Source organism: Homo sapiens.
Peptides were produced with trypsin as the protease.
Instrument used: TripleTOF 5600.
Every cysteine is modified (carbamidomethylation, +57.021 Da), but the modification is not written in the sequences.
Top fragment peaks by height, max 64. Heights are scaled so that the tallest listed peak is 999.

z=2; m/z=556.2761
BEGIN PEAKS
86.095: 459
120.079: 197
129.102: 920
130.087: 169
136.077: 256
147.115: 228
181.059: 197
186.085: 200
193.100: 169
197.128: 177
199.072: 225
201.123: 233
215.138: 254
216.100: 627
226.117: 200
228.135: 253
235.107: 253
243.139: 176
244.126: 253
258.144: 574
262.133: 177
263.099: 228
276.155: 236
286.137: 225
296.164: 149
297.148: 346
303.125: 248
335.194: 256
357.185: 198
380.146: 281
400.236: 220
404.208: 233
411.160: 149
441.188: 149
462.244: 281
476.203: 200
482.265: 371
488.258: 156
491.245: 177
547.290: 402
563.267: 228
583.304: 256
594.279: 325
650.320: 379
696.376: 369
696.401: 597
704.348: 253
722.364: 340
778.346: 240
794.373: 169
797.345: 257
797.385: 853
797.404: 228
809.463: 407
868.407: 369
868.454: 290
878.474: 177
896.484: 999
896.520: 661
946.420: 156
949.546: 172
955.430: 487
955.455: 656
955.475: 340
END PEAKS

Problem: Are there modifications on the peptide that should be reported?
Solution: No.

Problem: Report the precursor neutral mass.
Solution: The calculation (m/z − 1.00728) × 2 returns 1110.538 Da.

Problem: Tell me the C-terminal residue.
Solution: K, that is, lysine.

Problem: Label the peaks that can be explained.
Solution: {"147.12": "y(1) +K", "276.16": "y(2) +E", "797.39": "y(6)", "868.41": "y(7) +A", "955.46": "y(8) +S", "244.13": "b(3) +GVS", "462.24": "b(5) +AF", "650.32": "b(7) +ST", "130.09": "y(1)-NH3", "258.14": "y(2)-H2O", "226.12": "b(3)-H2O", "129.10": "a(2)", "120.08": "imm(F)"}

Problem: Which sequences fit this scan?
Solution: GVSAFSTWEK 90%

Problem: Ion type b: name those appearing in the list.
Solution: b3, b5 and b7.

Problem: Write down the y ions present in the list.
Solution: y1, y2, y6, y7 and y8.